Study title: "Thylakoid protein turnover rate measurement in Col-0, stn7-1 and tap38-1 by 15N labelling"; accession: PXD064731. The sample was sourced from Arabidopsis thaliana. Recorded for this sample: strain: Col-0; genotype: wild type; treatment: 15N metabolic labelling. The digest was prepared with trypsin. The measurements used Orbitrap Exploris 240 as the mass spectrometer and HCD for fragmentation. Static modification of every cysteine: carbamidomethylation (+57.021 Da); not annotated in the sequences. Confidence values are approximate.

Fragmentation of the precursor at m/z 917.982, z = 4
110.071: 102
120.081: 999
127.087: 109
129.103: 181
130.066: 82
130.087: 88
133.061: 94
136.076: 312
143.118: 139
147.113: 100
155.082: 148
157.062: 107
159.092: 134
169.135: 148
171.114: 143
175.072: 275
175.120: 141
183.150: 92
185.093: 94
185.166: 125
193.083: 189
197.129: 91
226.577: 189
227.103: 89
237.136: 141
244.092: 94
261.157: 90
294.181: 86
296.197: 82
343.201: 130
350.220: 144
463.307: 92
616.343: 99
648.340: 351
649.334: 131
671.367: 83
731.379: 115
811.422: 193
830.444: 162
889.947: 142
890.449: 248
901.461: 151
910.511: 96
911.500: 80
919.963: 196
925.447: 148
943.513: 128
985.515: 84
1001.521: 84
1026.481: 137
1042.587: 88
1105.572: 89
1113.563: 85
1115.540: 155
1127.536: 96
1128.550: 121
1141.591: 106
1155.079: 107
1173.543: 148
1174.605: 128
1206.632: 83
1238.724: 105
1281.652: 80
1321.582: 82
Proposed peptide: VHLIYANVTYDDILLKEELEGLTTNYPEQFK
Estimated confidence: probable
Competing matches: none close
Chemical formula: C169H258N38O53 | Cleavages seen: 12 of 30 | Protein: NADH--cytochrome b5 reductase 1 (CBR1, Q9ZNT1) | Residues: 185-215 | Species: Arabidopsis thaliana | Order taken from the database: V1-H2, Y5-V8, T9-Y10, D11-E20, G21-L22, N25-Y26, P27-Q29
Peak assignments: 110.07 -> imm H, 120.08 -> imm F, 129.10 -> y1-H2O, 130.09 -> y1-NH3, 136.08 -> imm Y, 147.11 -> y1, 237.14 -> b2, 294.18 -> y2, 350.22 -> b3, 463.31 -> b4, 648.34 -> y5, 649.33 -> y11 2+, 910.51 -> b8, 925.45 -> y7, 1026.48 -> y8, 1127.54 -> y9, 1128.55 -> y9 13C, 1174.61 -> b10, 1206.63 -> b21-NH3 2+